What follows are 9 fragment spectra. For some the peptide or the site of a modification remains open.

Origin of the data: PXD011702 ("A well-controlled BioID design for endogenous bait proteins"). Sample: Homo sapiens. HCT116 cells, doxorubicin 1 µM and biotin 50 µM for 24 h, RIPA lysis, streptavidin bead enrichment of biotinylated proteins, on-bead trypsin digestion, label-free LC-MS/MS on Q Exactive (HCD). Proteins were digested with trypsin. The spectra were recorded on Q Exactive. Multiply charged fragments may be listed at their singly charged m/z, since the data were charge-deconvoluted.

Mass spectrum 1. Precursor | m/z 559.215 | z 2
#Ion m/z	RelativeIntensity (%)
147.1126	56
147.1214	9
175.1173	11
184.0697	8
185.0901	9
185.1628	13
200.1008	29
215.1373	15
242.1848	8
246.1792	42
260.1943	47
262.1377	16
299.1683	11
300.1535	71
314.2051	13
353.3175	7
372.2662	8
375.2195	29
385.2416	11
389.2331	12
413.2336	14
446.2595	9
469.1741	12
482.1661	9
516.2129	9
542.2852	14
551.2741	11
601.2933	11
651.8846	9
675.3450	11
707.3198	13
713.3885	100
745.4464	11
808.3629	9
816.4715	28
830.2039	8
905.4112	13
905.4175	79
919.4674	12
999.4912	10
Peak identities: -
Interpretation: none found

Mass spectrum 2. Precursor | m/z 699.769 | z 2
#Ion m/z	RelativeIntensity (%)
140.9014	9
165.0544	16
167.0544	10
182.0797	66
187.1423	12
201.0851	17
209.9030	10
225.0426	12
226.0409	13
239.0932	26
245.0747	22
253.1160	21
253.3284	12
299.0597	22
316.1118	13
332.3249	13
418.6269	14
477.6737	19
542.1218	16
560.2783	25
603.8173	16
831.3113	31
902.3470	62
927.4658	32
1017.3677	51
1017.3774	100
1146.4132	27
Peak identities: 182.0797 is y1 | 201.0851 is int. EA | 245.0747 is int. DE | 253.1160 is y2 | 316.1118 is int. ADE | 831.3113 is b7 | 902.3470 is b8 | 1017.3774 is b9 | 1146.4132 is b10
Interpretation: NSM(ox)HVDMADEAY [leaning]; else NSMHVDM(ox)ADEAY [doubtful]

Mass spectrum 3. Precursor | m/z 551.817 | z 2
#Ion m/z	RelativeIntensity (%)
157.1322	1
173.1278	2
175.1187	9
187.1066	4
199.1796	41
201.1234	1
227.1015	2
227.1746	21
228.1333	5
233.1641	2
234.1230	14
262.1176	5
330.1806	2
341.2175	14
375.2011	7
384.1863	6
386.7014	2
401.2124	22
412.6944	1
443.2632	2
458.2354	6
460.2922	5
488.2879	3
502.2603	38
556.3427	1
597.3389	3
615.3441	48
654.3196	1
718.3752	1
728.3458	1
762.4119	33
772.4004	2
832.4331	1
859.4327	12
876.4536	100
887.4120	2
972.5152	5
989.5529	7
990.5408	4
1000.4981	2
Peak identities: 175.1187 is y1 | 199.1796 is a2 | 227.1015 is int. PE | 227.1746 is b2 | 228.1333 is int. LN | 234.1230 is int. NF-CO | 262.1176 is int. NF | 341.2175 is b3 | 375.2011 is int. LNF | 384.1863 is y3-NH3 | 401.2124 is y3 | 460.2922 is a4 | 488.2879 is b4 | 502.2603 is y4 | 597.3389 is y5-H2O | 615.3441 is y5 | 762.4119 is y6 | 859.4327 is y7-NH3 | 876.4536 is y7 | 972.5152 is y8-NH3
Interpretation: LLNFLTPER [confident]
Modified residues: none | Explained intensity: 89% | Cleavages seen: 6 of 8 | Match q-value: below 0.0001 | Order taken from the database: P7-E8

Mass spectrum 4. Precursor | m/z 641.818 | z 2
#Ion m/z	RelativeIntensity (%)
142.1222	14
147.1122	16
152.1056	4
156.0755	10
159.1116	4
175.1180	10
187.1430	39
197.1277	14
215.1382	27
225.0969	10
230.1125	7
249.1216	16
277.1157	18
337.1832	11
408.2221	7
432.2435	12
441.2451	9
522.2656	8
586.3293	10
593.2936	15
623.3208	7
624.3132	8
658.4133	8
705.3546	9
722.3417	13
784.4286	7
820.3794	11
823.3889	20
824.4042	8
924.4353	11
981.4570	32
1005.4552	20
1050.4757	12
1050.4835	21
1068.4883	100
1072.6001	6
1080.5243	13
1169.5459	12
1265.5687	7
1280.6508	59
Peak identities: 175.1180 is y1 | 187.1430 is a2 | 197.1277 is b2-H2O | 215.1382 is b2 | 981.4570 is y9 | 1050.4835 is y10-H2O | 1068.4883 is y10 | 1169.5459 is y11
Interpretation: LTSTPAFSDTSR [leaning]

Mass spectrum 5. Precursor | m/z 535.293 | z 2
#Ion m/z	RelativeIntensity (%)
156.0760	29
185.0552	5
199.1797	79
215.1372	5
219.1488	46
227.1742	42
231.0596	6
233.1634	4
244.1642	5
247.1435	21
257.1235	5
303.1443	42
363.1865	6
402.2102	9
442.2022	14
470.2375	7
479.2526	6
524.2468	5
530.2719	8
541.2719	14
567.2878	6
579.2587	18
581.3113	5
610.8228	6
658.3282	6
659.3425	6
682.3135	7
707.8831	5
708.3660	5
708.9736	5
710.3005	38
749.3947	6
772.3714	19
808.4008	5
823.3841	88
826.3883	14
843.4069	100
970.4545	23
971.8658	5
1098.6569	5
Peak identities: 156.0760 is y1 | 199.1797 is a2 | 219.1488 is int. VF-CO | 227.1742 is b2 | 247.1435 is int. VF | 257.1235 is y4-NH3++ | 303.1443 is y2 | 402.2102 is y3 | 442.2022 is int. ANQQ | 470.2375 is y8-NH3++ | 530.2719 is y4 | 658.3282 is y5 | 772.3714 is y6 | 826.3883 is y7-NH3 | 843.4069 is y7
Interpretation: LLANQQVFH [confident]
Modified residues: none | Explained intensity: 60% | Cleavages seen: 7 of 8 | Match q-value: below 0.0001 | Order taken from the database: none

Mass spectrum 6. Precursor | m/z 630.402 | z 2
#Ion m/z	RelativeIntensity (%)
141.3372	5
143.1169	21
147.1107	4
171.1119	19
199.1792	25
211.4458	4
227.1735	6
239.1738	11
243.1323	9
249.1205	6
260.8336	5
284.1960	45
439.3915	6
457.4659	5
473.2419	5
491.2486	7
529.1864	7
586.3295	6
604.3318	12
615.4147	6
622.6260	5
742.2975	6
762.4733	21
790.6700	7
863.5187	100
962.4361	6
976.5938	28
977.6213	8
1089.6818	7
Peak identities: 143.1169 is a2 | 147.1107 is y1 | 171.1119 is b2 | 199.1792 is int. LL-CO | 227.1735 is int. LL | 243.1323 is int. IE | 249.1205 is int. TF | 284.1960 is b3 | 491.2486 is int. TFIE | 615.4147 is y5 | 762.4733 is y6 | 863.5187 is y7 | 976.5938 is y8 | 1089.6818 is y9
Interpretation: GLLITFIELIK [confident]
Modified residues: none | Explained intensity: 76% | Cleavages seen: 6 of 10 | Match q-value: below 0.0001 | Order taken from the database: G1-L2, I7-I10

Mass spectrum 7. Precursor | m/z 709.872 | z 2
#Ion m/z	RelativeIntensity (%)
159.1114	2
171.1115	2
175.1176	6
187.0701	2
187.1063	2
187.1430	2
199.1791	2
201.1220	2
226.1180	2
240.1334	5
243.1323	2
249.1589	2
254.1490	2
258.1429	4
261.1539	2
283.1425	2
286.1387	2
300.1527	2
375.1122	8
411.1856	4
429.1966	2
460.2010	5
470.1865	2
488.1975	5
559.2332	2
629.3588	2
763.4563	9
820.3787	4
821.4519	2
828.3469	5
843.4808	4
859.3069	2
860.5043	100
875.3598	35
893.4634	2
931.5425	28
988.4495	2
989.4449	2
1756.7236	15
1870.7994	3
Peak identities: 171.1115 is int. GL | 175.1176 is y1 | 226.1180 is int. PQ | 286.1387 is int. DGL | 375.1122 is b4 | 460.2010 is a5 | 470.1865 is b5-H2O | 488.1975 is b5 | 559.2332 is b6 | 763.4563 is y6 | 843.4808 is y7-NH3 | 860.5043 is y7 | 931.5425 is y8
Interpretation: DSDGLAPPQHLIR [fairly confident]
Modified residues: none | Explained intensity: 60% | Cleavages seen: 5 of 12 | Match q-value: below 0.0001 | Order taken from the database: D1-G4, P8-I12

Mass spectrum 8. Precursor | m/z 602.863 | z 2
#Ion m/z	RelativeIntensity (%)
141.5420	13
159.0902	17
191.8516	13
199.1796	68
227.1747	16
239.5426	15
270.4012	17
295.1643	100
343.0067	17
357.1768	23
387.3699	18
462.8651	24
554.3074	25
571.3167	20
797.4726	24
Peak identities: 199.1796 is a2 | 227.1747 is b2 | 295.1643 is y2 | 357.1768 is int. LEN | 797.4726 is b7
Interpretation: LIILENTIYL [leaning]

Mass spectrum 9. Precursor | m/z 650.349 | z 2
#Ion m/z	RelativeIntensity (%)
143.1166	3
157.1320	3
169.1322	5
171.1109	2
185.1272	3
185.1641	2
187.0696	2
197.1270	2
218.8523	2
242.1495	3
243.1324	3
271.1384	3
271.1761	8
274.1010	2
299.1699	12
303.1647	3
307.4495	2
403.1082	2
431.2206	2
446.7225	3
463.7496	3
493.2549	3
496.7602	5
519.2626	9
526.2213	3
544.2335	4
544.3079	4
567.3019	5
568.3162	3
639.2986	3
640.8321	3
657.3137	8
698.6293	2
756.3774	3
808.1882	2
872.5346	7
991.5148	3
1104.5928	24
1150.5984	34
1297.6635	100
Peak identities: 242.1495 is int. IGA | 271.1384 is int. AAQ | 274.1010 is b3 | 299.1699 is int. IGAG | 303.1647 is y3 | 431.2206 is y5 | 526.2213 is b6-H2O | 544.2335 is b6 | 544.3079 is y6 | 639.2986 is b7-H2O | 657.3137 is b7 | 756.3774 is b8 | 1150.5984 is b13-NH3
Interpretation: TGDAAQIVIGAGIN [fairly confident]
Modified residues: none | Explained intensity: 28% | Cleavages seen: 6 of 13 | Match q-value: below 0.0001 | Order taken from the database: T1-D3, A4-Q6, G10-A11, G12-N14